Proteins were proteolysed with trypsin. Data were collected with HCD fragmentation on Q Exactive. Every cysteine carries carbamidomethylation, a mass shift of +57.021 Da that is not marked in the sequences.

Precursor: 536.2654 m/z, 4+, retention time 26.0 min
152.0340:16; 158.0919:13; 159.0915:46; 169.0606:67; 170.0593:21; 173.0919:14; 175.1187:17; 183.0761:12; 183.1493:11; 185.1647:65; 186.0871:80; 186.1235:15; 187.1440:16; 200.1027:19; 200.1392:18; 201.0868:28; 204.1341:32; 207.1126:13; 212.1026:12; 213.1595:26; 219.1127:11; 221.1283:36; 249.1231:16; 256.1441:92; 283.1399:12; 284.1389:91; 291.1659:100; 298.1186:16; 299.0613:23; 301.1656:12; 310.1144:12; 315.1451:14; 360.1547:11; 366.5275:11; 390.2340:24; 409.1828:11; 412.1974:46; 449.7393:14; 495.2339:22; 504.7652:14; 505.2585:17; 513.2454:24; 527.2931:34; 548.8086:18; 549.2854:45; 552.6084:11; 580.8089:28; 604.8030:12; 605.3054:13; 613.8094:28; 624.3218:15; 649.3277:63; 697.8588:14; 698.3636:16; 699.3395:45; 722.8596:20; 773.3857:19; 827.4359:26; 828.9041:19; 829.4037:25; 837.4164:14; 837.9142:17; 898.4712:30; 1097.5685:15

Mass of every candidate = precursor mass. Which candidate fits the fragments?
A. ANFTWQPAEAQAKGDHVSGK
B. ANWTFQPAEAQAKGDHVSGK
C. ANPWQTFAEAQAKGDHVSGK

C
Totals of matched b and y ions: 15 for A, 15 for B and 18 for C.

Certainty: high, 99%
Interpreted peaks: 158.0919 = a2, 159.0915 = immonium W, 169.0606 = b2-NH3, 173.0919 = AE-CO internal, 183.0761 = AE-H2O internal, 186.0871 = b2, 186.1235 = y2-H2O, 200.1027 = AQ internal, 200.1392 = AK internal, 201.0868 = AE internal, 204.1341 = y2, 212.1026 = NP internal, 219.1127 = FA internal, 221.1283 = TF-CO internal, 249.1231 = TF internal, 256.1441 = PW-CO internal, 283.1399 = b3, 284.1389 = PW internal, 291.1659 = y3, 310.1144 = GDH internal, 315.1451 = WQ internal, 366.5275 = y11+++, 390.2340 = y4, 409.1828 = GDHV internal, 412.1974 = PWQ internal, 449.7393 = y9++, 504.7652 = y10-H2O++, 505.2585 = y10-NH3++, 513.2454 = PWQT internal, 527.2931 = y5, 549.2854 = y11++, 604.8030 = y12-H2O++, 605.3054 = y12-H2O++ M+1, 613.8094 = y12++, 649.3277 = y13++, 699.3395 = y7, 722.8596 = y14++, 773.3857 = y15++, 827.4359 = y8, 828.9041 = y16-NH3++, 829.4037 = y16-NH3++ M+1, 837.4164 = y16++, 837.9142 = y16++ M+1, 898.4712 = y9, 1097.5685 = y11